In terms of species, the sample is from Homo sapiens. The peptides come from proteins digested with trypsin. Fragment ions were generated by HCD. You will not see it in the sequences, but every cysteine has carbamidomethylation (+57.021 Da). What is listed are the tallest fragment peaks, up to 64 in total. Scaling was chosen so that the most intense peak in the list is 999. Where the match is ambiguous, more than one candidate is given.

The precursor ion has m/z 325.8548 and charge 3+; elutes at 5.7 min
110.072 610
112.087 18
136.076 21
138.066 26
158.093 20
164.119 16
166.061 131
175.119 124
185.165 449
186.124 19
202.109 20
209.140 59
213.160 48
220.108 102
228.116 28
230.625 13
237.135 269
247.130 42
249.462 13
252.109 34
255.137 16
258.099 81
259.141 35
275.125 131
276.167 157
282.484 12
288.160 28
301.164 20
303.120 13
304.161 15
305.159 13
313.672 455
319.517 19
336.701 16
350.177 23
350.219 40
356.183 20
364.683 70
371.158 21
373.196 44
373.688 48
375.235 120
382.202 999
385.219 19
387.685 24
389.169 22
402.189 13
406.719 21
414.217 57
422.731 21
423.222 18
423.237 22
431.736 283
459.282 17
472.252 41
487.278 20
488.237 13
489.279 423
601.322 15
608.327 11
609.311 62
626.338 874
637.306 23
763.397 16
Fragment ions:
175.119,y1 +R
276.167,y2 +T
375.235,y3 +V
489.279,y4 +N
626.338,y5 +H
313.672,y5²⁺
763.397,y6 +H
382.202,y6²⁺
255.137,y6³⁺
431.736,y7²⁺ +V
288.160,y7³⁺
213.160,b2 +LV
350.219,b3 +H
487.278,b4 +H
601.322,b5 +N
301.164,b5²⁺
158.093,y1-NH3
259.141,y2-NH3
472.252,y4-NH3
608.327,y5-H2O
609.311,y5-NH3
305.159,y5-NH3²⁺
373.196,y6-H2O²⁺
373.688,y6-NH3²⁺
422.731,y7-H2O²⁺
423.222,y7-NH3²⁺
185.165,a2
459.282,a4
209.140,internal VH-CO
237.135,internal VH
247.130,internal HH-CO
252.109,internal HN
275.125,internal HH
389.169,internal HHN
488.237,internal VHHN
110.072,imm H
112.087,imm R-NH3
ID: LVHHNVTR (prob. 99%)
Modifications: none
Mass error: +1.6 ppm
Explained intensity: 87%
Backbone bonds with an ion: 7 of 7
Neutral mass: 974.543 Da